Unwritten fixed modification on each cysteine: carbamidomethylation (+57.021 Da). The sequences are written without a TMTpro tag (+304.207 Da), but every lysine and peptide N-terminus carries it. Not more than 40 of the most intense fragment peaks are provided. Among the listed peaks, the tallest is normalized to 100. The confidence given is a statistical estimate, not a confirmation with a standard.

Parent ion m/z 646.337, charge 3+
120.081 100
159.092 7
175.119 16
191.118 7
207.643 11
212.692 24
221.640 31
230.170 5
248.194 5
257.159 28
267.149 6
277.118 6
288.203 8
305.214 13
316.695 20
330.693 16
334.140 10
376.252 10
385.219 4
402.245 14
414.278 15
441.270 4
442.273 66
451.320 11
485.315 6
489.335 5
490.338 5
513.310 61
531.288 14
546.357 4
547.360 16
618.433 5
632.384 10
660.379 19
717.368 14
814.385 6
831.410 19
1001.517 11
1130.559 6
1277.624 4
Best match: HAFFEGLNWENIR (0.99)
Matched intensity: 79% | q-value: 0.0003 | Protein: Serine/threonine-protein kinase MRCK beta (Cdc42bpb, Q7TT49) | Protein positions: 339-351 | Organism: Rattus norvegicus | Neutral mass: 1935.989 Da | Stretches of unproven order: G6-L7
Peaks accounted for:
- imm(F), 120.081
- imm(W), 159.092
- y1, 175.119
- b1(2+), 221.640
- b2(2+), 257.159
- internal FE, 277.118
- y2, 288.203
- tag ion, 305.214
- b3(2+), 330.693
- internal FEG, 334.140
- y3-NH3, 385.219
- y3, 402.245
- a1, 414.278
- b1, 442.273
- a2, 485.315
- b2, 513.310
- y4, 531.288
- a3, 632.384
- b3, 660.379
- y5, 717.368
- y6-NH3, 814.385
- y6, 831.410
- y8, 1001.517
- y9, 1130.559
- y10, 1277.624

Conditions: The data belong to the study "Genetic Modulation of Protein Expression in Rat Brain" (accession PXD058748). The analysed material came from Rattus norvegicus. Sample conditions: material: whole brain. The enzyme used for digestion was trypsin. Fragmentation: HCD; instrument: Orbitrap Fusion.